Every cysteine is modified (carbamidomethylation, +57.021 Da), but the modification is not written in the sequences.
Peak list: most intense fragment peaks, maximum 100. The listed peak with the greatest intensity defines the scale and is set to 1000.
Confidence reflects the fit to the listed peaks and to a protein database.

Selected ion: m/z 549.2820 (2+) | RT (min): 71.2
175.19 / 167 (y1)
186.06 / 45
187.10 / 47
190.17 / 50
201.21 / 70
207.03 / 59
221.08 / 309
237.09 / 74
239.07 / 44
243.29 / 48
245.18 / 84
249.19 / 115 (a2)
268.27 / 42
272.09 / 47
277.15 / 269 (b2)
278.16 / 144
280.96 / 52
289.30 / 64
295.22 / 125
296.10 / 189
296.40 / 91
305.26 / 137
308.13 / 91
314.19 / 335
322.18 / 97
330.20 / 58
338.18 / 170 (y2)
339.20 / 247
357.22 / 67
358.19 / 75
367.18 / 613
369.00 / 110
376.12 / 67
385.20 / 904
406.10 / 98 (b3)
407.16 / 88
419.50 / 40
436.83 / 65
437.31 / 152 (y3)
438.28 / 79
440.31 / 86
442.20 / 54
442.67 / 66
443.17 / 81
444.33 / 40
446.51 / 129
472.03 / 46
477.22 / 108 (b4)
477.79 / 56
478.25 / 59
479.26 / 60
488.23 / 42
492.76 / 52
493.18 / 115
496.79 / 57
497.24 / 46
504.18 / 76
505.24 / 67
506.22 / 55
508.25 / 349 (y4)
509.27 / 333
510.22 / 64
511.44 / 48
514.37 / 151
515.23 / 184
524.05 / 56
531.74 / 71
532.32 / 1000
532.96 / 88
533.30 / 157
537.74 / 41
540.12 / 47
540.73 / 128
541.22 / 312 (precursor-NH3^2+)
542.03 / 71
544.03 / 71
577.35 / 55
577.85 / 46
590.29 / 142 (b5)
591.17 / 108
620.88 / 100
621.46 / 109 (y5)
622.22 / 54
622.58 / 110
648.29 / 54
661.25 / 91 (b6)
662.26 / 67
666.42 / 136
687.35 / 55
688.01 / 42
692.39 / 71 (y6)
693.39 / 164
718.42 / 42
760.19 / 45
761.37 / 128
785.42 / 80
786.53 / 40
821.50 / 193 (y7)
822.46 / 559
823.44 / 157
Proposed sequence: FEEALAVYR, probable
Modifications: none; Chemical formula: C51H76N12O15; Explained intensity: 18%; Bond coverage: 7 of 8; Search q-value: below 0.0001; From protein: Uncharacterized protein (AB1Y20_019889, A0AB34JS46); Species: Prymnesium parvum; Measured neutral mass: 1096.549 Da

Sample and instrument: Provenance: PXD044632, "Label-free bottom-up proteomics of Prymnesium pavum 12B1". Material from Prymnesium parvum was analysed. Experimental condition: strain: 12B1; material: lyophilized cell pellet; extract: tryptic peptides (urea/SDS lysate). The digesting enzyme was trypsin. Mass spectrometer: Orbitrap Fusion. Fragmentation method: CID. Expect fragment mass errors of up to 0.5 m/z.